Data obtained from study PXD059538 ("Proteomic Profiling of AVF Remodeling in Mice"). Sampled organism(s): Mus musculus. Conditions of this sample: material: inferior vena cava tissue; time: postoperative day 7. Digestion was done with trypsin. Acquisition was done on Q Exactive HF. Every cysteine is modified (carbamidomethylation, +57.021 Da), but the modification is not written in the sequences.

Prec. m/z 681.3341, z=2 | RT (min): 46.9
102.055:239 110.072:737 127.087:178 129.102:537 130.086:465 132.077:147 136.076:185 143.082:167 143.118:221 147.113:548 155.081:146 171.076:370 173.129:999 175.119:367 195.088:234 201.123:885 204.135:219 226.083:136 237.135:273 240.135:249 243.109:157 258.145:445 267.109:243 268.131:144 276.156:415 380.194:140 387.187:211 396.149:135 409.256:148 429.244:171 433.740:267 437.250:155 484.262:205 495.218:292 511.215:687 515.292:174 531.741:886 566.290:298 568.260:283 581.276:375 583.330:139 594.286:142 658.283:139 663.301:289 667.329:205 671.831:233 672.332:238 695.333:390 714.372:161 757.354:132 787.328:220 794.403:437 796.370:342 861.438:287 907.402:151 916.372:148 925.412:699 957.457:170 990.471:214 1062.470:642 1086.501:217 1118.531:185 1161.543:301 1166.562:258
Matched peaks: 147.11 -> y1 | 276.16 -> y2 | 568.26 -> y4 | 667.33 -> y5 | 796.37 -> y6 | 925.41 -> y7 | 1062.47 -> y8 | 531.74 -> y8^2 | 1161.54 -> y9 | 581.28 -> y9^2 | 201.12 -> b2 | 437.25 -> b4 | 566.29 -> b5 | 695.33 -> b6 | 794.40 -> b7 | 957.46 -> b8 | 1086.50 -> b9 | 129.10 -> y1-18 | 130.09 -> y1-17 | 258.15 -> y2-18 | 387.19 -> y3-18 | 907.40 -> y7-18 | 173.13 -> a2 | 409.26 -> a4 | 672.33 -> precursor-18^2 | 237.14 -> internal-VH | 267.11 -> internal-HE | 396.15 -> internal-HEE | 495.22 -> internal-VHEE | 102.06 -> imm. E | 110.07 -> imm. H | 136.08 -> imm. Y
Rank 1: SIVHEEVYEEK
Certainty: almost certain, 99%
Mods: none
Precursor error: +1.9 ppm
Intensity explained: 64%
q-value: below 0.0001
Source protein: Seminal vesicle secretory protein 6 (Svs6, Q64356)
Location: 47-57
Species: Mus musculus
Measured neutral mass: 1360.654 Da
Residues the ladder does not order: S1-I2